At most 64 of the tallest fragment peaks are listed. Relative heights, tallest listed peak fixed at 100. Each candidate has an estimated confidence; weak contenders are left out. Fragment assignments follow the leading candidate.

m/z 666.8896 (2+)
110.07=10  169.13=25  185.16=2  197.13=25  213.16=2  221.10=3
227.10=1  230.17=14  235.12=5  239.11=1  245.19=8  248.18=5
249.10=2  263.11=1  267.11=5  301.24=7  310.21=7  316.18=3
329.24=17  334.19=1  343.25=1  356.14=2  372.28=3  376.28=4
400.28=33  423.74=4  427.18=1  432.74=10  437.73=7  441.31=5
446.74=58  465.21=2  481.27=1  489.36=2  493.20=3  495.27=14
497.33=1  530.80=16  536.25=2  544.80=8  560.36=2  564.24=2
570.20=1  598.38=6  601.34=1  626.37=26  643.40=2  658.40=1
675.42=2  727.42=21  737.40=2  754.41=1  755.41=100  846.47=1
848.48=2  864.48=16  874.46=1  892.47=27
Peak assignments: 245.19 -> y2 +LL | 441.31 -> y4 +PV | 329.24 -> b1 +(+229.16)-V | 400.28 -> b2 +A | 497.33 -> b3 +P | 626.37 -> b4 +E | 755.41 -> b5 +E | 892.47 -> b6 +H | 446.74 -> b6^2 | 495.27 -> b7^2 +P | 544.80 -> b8^2 +V | 601.34 -> b9^2 +L | 737.40 -> b5-18 | 874.46 -> b6-18 | 437.73 -> b6-18^2 | 301.24 -> a1 | 372.28 -> a2 | 598.38 -> a4 | 727.42 -> a5 | 864.48 -> a6 | 169.13 -> internal PV-28 | 185.16 -> internal VL-28 | 197.13 -> internal PV | 213.16 -> internal VL | 227.10 -> internal PE | 235.12 -> internal HP | 239.11 -> internal EH-28 | 249.10 -> internal EH-18 | 267.11 -> internal EH | 310.21 -> internal PVL | 334.19 -> internal HPV | 356.14 -> internal PEE | 427.18 -> internal APEE | 493.20 -> internal PEEH | 110.07 -> imm. H | 230.17 -> intact tag
Possible sequences: {"(+229.16)-VAPEEHPVLL": "very high"}
Elemental formula: C59[13C]4H102N13[15N]O17
Mass error: -0.4 ppm
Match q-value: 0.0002
Observed mass: 1331.765 Da
Termini: one end was not made by the enzyme

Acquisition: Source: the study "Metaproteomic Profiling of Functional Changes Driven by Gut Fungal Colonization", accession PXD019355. Species sampled: Mus musculus. Sample details: material: jejunal tissue. Protein cleavage by trypsin. Acquisition: HCD on Orbitrap Fusion Lumos.